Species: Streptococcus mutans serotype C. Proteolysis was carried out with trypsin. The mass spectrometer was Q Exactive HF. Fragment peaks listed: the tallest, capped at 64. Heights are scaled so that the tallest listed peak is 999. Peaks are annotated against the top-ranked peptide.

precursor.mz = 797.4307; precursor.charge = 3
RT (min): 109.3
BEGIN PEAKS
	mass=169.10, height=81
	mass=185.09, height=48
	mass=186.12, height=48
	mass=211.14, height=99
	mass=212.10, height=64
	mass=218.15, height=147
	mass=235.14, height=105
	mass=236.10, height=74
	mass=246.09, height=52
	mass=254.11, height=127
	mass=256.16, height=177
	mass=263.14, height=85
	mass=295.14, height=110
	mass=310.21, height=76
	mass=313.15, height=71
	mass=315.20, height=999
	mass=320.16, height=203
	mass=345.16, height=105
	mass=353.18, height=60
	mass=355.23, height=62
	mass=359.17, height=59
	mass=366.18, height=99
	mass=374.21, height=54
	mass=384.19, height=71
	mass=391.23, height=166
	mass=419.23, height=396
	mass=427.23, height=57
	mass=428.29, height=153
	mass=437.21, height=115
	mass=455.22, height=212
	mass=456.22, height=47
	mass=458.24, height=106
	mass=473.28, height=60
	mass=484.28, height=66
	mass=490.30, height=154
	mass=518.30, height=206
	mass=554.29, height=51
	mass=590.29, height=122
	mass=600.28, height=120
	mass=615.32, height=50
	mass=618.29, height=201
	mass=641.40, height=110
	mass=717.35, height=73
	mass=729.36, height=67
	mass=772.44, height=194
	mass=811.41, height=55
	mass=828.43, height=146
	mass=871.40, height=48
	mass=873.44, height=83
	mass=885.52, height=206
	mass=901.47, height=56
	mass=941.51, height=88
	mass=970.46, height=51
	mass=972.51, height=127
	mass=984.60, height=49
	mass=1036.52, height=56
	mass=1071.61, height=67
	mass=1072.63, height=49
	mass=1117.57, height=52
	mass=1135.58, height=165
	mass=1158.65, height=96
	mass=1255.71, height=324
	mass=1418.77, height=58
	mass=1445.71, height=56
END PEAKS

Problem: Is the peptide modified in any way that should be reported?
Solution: No modification to report.

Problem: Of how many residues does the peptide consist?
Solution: Residues: 24.

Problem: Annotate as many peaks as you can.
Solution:
  218.15 y2 +AK
  315.20 y3 +P
  428.29 y4 +I
  641.40 y6 +NV
  772.44 y7 +M
  885.52 y8 +L
  1071.61 y10 +SV
  1158.65 y11 +S
  1255.71 y12 +P
  1418.77 y13 +Y
  256.16 b3 +VGV
  419.23 b4 +Y
  518.30 b5 +V
  901.47 b10
  972.51 b11 +A
  1135.58 b12 +Y
  1117.57 b12-H2O
  391.23 a4
  490.30 a5
  169.10 int. PA
  185.09 int. PS
  211.14 int. IP
  212.10 int. PGG
  235.14 int. VY-CO
  246.09 int. MN
  263.14 int. VY
  310.21 int. VIP
  313.15 int. PGGT
  320.16 int. GVY
  345.16 int. MNV
  359.17 int. LMN
  384.19 int. PGGTA
  455.22 int. PGGTAA
  458.24 int. VLMN
  484.28 int. PSSVL
  615.32 int. PSSVLM

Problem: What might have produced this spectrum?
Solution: VGVYVPGGTAAYPSSVLMNVIPAK
P(correct): 99%
Not ruled out: n/a

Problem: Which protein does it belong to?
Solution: Histidinol dehydrogenase (hisD, Q8DTQ7), residues 124 to 147.

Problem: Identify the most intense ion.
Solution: Ion: y3. m/z: 315.20. Corresponds to the last 3 residues (PAK), charge 1+.